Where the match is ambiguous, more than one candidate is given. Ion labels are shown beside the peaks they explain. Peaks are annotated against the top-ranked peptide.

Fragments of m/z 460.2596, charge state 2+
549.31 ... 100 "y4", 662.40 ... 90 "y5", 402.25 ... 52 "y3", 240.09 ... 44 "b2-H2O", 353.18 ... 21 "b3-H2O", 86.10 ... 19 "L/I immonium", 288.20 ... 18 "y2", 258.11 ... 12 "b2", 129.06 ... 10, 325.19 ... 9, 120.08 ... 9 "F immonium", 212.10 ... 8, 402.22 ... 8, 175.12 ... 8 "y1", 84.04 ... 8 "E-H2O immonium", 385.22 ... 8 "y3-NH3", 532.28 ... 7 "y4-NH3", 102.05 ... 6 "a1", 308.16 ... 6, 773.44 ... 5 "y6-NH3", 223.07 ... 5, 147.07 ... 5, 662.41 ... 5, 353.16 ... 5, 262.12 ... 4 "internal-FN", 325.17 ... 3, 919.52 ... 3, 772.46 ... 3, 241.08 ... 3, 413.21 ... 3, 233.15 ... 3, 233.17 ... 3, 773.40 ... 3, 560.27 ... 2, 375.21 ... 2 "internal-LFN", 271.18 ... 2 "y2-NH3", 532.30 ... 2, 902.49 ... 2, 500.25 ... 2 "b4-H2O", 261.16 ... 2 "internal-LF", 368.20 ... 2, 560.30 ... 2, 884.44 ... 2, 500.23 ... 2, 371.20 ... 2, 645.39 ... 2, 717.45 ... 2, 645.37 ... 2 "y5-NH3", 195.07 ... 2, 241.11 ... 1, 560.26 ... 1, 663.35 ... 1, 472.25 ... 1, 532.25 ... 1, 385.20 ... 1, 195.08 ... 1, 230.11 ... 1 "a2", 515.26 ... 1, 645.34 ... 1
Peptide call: EQLFNLR
Confidence in the match: 99%
Alternative assignments: none found
Modified residues: none; Chemical formula: C41H66N12O12; Precursor mass error: +13.4 ppm; Intensity explained: 78%; Bonds covered: 5 of 6; Species: Limosilactobacillus reuteri; Precursor neutral mass: 918.505 Da

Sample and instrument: Cells removed by repeated centrifugation and 0.45 µm filtration; vesicles pelleted by ultracentrifugation. Pellets lysed by pressure in n-propanol/ammonium bicarbonate; pressure-cycling trypsin digestion; C18 nano-LC 180 min gradient, TripleTOF 5600 data-dependent MS/MS. Recorded for this sample: organism: Lactobacillus reuteri; strain: ATCC 23272; material: cell pellet; time: 60 h growth; medium: MRS broth, anaerobic. Proteolysis: trypsin. For these measurements the instrument was TripleTOF 5600.